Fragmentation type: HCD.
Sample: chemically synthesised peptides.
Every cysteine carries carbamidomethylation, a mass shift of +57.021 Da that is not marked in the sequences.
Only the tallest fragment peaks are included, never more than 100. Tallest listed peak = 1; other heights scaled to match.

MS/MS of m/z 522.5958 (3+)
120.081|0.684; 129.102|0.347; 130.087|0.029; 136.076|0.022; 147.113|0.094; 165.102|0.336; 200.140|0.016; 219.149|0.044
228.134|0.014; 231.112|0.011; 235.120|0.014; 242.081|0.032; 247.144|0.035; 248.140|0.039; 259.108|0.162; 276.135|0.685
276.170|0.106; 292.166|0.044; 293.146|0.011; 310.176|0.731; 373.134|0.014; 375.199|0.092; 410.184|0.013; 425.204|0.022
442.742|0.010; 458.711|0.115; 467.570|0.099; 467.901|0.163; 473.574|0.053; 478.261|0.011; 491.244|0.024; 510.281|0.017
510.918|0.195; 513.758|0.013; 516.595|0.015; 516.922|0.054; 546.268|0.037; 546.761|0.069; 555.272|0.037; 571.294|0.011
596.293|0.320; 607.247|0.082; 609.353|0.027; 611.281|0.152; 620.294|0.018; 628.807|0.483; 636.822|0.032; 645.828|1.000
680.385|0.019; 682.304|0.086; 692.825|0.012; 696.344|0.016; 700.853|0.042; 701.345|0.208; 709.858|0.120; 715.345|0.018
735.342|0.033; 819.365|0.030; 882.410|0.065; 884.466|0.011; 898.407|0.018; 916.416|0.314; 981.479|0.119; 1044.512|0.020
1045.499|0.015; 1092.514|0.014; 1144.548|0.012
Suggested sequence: FQVFKPHAGEDYK
Confidence in the match: very strong, 99%
PTMs: none
Chemical formula: C74H104N18O20
Monoisotopic mass: 1564.7674 Da
Mass error: -1.2 ppm
Peaks accounted for: Imm-F 120.081 | y1-H2O 129.102 | y1-NH3 130.087 | Imm-Y 136.076 | y1 147.113 | QV-CO internal 200.140 | VF-CO internal 219.149 | QV internal 228.134 | PH internal 235.120 | VF internal 247.144 | a2 248.140 | b2-NH3 259.108 | b2 276.135 | FK internal 276.170 | y2-H2O 292.166 | y2 310.176 | AGED internal 373.134 | b3 375.199 | y7 2+ 410.184 | y3 425.204 | b7 2+ 442.742 | y8 2+ 458.711 | y12 3+ 473.574 | b8 2+ 478.261 | FKPH internal 510.281 | y9-H2O 2+ 513.758 | precursor-H2O 3+ 516.595 | precursor-NH3 3+ 516.922 | b10 2+ 571.294 | y10 2+ 596.293 | PHAGED internal 607.247 | b11-NH3 2+ 620.294 | b11 2+ 628.807 | y11-H2O 2+ 636.822 | y11 2+ 645.828 | y6 682.304 | y12-H2O 2+ 700.853 | y12 2+ 709.858 | y7 819.365 | y8-H2O 898.407 | y8 916.416 | y9 1044.512